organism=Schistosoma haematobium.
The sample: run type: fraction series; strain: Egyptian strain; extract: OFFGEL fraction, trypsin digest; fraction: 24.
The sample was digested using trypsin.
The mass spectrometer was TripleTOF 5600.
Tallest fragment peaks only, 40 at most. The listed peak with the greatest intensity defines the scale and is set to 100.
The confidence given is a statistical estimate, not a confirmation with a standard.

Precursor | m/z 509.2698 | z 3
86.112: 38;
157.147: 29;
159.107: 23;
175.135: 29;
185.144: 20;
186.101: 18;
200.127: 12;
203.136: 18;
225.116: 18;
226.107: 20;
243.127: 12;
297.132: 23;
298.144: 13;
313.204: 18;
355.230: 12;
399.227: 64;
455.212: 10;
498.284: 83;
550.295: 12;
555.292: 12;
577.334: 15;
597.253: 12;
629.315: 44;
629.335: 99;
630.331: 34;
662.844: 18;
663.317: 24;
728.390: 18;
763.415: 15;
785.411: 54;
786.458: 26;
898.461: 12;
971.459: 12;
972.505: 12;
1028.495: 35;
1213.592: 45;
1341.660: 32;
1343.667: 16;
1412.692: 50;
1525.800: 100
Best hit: LAQNAGWGVMVSHR, probability 99%
Molecular formula: C66H104N22O18S
Calculated monoisotopic mass: 1524.7620 Da
Backbone bonds with an ion: 10 of 13
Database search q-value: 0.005
From protein: Enolase (ENO1_1, A0A095AJN4)
Protein positions: 360-373
Observed mass: 1524.788 Da
Residues the ladder does not order: V11-R14
Fragment assignments: 455.21: int(MVSH); 498.28: b5; 550.30: y10^2+; 555.29: b6; 629.32: y5; 728.39: y6; 785.41: y7; 971.46: y8; 1028.50: b10; 1213.59: y11; 1341.66: y12; 1412.69: y13